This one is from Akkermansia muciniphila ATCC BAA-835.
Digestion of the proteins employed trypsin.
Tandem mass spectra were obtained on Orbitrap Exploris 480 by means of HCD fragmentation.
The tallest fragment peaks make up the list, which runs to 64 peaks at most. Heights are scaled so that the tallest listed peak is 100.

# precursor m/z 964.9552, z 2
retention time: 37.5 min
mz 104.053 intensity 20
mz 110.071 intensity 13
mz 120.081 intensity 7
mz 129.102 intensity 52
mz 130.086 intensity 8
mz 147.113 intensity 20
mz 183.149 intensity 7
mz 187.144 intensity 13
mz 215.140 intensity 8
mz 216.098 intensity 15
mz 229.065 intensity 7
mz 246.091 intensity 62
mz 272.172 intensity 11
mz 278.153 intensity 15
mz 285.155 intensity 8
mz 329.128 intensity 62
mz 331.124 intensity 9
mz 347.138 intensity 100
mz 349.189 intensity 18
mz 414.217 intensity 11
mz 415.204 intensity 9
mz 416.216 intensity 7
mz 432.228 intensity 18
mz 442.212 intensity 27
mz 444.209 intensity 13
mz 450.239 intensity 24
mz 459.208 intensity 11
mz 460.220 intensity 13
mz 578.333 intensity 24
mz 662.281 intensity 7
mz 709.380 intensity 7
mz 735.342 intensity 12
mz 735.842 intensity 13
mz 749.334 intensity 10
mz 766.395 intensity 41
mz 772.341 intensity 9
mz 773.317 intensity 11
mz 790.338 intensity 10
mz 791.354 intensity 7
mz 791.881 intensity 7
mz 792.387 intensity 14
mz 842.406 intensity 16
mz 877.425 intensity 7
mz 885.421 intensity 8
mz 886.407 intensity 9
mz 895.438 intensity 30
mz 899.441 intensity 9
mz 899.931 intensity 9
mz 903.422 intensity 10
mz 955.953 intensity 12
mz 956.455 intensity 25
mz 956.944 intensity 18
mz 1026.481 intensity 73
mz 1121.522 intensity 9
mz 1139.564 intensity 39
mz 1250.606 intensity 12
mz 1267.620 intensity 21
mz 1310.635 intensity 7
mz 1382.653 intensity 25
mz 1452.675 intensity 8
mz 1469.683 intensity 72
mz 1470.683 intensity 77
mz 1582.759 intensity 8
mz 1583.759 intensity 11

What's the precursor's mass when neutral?
Neutral mass: 1927.896 Da; formula: (m/z − 1.00728) × 2.

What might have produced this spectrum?
  MNTISDQIMEGMKTAMK 99%

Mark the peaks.
104.053 Imm-M, 129.102 y1-H2O+, 130.086 y1-NH3+, 147.113 y1+, 187.144 internal TI-CO, 215.140 internal TI, 216.098 internal NT, 229.065 b2-NH3+, 246.091 b2+, 278.153 y2+, 329.128 b3-H2O+, 331.124 internal SDQ, 347.138 b3+, 349.189 y3+, 416.216 internal NTIS, 432.228 y4-H2O+, 442.212 b4-H2O+, 444.209 internal ISDQ, 450.239 y4+, 460.220 b4+, 578.333 y5+, 662.281 b6+, 709.380 y6+, 735.342 y13++, 735.842 y13++ iso1, 766.395 y7+, 773.317 b7-NH3+, 790.338 b7+, 791.881 y14++, 842.406 y15++, 877.425 y8-H2O+, 885.421 b8-H2O+, 886.407 b8-NH3+, 895.438 y8+, 899.441 y16++, 903.422 b8+, 955.953 precursor-H2O++, 956.455 precursor-H2O++ iso1, 1026.481 y9+, 1139.564 y10+, 1250.606 y11-NH3+, 1267.620 y11+, 1382.653 y12+, 1469.683 y13+, 1470.683 y13+ iso1, 1582.759 y14+, 1583.759 y14+ iso1